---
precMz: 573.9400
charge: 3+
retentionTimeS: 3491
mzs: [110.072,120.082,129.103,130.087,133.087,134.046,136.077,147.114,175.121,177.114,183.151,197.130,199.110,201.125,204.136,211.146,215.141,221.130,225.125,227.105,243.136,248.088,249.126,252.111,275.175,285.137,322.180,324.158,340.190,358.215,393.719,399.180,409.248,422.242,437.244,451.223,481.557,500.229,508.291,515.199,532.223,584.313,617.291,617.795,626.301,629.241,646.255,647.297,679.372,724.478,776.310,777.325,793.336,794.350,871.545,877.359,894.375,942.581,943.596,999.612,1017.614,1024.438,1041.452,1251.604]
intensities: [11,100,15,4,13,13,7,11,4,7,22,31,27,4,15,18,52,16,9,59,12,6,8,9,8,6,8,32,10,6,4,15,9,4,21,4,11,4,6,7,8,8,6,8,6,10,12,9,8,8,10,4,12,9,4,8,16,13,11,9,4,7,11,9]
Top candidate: ELPEPLFTFNHFND - 90%
PTMs: none
Precursor error: +2.4 ppm
Explained intensity: 54%
From protein: Rho GTPase-activating protein 12 (ARHGAP12, Q8IWW6)
Neutral mass: 1718.798 Da
Order taken from the database: E1-L2, P5-L6, H11-F12
Marked peaks: immonium H at 110.072, immonium F at 120.082, y_1 at 134.046, a_2 at 215.141, b_2-18 at 225.125, b_2 at 243.136, y_2 at 248.088, b_3-18 at 322.180, PEP internal at 324.158, b_3 at 340.190, PLF internal at 358.215, FNH internal at 399.180, LPEP internal at 437.244, b_4-18 at 451.223, TFNH internal at 500.229, y_4-17 at 515.199, y_4 at 532.223, PEPLF internal at 584.313, y_10-18^2 at 617.291, y_10-17^2 at 617.795, y_10^2 at 626.301, y_5-17 at 629.241, y_5 at 646.255, b_6 at 679.372, y_6-17 at 776.310, y_6 at 793.336, y_7-17 at 877.359, y_7 at 894.375, y_8-17 at 1024.438, y_8 at 1041.452, y_10 at 1251.604

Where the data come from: Species of origin: Homo sapiens. Note that fragmentation was by HCD.